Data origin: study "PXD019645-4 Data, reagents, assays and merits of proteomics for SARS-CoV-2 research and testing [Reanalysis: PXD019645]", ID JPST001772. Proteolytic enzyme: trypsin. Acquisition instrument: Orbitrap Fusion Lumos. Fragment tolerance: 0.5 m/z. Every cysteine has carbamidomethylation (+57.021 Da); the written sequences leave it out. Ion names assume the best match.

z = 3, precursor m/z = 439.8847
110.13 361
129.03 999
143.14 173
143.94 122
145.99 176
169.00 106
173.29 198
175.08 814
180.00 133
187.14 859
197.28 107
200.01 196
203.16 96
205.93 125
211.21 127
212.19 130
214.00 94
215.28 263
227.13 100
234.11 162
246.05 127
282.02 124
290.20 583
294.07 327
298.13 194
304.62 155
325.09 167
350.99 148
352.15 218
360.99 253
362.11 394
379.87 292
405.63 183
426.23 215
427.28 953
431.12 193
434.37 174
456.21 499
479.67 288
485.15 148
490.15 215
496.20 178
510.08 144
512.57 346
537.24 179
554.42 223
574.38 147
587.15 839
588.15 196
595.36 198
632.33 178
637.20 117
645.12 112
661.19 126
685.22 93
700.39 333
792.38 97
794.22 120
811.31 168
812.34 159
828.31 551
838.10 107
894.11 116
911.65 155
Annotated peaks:
110.13 Imm-H
175.08 y1
212.19 b2-H2O
290.20 y2
294.07 y4++
350.99 y5++
427.28 y3
490.15 b4
587.15 y4
588.15 y4 13C
595.36 y9++
700.39 y5
828.31 y6
Best candidate: KTIM(ox)QLCHDR (prob. 99%)
Modified residues: oxidation on M4
Formula: C53H92N18O17S2
Error: -0.5 ppm
Backbone bonds with an ion: 7 of 9
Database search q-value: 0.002
Neutral mass: 1316.632 Da
Stretches of unproven order: T2-M4